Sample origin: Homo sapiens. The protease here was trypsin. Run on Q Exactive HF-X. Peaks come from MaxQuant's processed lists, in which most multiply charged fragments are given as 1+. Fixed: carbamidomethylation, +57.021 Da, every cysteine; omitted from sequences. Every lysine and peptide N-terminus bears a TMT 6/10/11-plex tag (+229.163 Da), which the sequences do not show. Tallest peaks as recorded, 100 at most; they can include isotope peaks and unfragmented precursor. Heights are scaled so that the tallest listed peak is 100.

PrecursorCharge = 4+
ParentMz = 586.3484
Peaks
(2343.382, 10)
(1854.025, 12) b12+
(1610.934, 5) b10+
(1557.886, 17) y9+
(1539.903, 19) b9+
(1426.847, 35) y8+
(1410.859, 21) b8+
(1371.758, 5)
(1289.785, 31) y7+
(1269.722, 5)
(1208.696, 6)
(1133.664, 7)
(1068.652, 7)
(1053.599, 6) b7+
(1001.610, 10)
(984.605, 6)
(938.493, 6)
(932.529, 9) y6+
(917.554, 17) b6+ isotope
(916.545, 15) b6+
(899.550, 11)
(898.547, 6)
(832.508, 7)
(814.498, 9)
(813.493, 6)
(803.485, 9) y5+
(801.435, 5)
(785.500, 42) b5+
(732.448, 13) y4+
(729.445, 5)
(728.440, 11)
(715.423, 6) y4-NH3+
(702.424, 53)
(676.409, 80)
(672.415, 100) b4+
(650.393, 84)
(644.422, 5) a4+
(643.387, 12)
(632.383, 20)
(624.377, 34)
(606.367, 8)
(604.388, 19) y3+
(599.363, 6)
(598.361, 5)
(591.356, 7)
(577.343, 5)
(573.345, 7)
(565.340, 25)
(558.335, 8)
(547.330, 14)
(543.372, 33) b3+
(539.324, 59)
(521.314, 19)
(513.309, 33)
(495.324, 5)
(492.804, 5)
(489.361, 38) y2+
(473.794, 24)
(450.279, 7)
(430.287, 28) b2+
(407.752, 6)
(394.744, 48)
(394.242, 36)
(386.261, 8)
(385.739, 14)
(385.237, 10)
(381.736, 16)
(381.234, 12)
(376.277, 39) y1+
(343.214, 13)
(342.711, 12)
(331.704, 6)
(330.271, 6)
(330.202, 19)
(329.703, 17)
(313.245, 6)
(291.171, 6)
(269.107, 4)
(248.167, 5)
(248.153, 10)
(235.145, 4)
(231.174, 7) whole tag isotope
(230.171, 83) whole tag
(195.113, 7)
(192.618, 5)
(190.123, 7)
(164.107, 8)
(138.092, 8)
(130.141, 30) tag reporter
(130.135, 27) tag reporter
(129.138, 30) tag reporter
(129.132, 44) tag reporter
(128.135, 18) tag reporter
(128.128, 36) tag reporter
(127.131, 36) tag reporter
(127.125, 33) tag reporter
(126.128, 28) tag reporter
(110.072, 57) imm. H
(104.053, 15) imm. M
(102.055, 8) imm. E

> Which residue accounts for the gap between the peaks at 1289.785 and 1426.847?
A residue mass of 137.059, that of histidine (H), matches the observed gap of 137.062.

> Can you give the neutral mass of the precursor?
Using (m/z − 1.00728) × 4, the mass is 2341.364 Da.

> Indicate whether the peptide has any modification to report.
No, there is none to report.

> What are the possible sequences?
SILEIMHKEAQDIK
Certainty: confident

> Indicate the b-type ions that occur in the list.
b2, b3, b4, b5, b6, b7, b8, b9, b10 and b12.

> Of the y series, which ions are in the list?
y1, y2, y3, y4, y5, y6, y7, y8 and y9.

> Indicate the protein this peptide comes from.
Insulin-like growth factor 2 mRNA-binding protein 3 (IGF2BP3, O00425), residues 259 to 272.

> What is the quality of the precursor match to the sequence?
Computed m/z 586.3485, giving -0.1 ppm error.